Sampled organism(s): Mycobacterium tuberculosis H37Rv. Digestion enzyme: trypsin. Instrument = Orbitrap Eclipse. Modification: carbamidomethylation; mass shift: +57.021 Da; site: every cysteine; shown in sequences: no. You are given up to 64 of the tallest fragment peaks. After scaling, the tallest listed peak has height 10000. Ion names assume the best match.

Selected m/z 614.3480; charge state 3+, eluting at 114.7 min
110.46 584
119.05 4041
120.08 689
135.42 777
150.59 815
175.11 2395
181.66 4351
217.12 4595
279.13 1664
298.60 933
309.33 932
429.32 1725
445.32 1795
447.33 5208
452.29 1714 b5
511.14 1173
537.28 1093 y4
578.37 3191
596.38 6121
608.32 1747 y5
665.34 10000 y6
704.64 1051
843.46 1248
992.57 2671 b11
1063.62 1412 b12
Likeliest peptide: APLAVLALGGEALGAATW(+3.99)R
Probability: 35%
Other contenders: anything else, probability 65%
Measured neutral mass: 1840.022 Da